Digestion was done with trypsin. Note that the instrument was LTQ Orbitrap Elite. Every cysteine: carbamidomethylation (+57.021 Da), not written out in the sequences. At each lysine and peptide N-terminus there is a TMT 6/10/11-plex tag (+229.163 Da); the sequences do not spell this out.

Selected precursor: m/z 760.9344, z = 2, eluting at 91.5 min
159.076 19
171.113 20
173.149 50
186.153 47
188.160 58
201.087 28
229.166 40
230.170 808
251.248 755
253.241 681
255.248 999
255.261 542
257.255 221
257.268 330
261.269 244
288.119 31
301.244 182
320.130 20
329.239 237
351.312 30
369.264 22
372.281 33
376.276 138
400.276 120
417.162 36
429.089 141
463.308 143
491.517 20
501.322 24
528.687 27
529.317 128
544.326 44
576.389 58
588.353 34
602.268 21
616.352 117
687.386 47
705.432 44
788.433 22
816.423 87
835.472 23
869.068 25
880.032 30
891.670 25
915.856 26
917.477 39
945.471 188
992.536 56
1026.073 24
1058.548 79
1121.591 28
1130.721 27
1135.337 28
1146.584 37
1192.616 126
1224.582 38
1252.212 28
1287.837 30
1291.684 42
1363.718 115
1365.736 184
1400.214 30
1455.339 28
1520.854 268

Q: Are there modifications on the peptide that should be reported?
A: None to report.

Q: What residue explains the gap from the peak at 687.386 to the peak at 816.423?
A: Delta = 129.037; match: glutamate (E) (residue mass 129.043).

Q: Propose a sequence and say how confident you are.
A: VAESAEELSK
Assignment confidence: 99%

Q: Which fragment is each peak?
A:
mz,ion
230.170,cleaved tag
1520.854,parent+
329.239,b1+
945.471,b7+
301.244,a1+
463.308,y2+
376.276,y1+
529.317,b3+
1192.616,y9+
400.276,b2+
616.352,b4+
816.423,b6+
1058.548,b8+
576.389,y3+
992.536,y7+
687.386,b5+
705.432,y4+
917.477,a7+
417.162,ESAE internal
588.353,a4+
372.281,a2+
288.119,AES internal
1121.591,y8+
501.322,a3+
788.433,a6+

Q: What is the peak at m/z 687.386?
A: m/z 687.386 is due to b5+, that is, the first 5 residues (VAESA), charge 1+.

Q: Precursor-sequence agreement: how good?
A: +2.8 ppm, based on a calculated m/z of 760.9322.

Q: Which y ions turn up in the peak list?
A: y1, y2, y3, y4, y7, y8 and y9.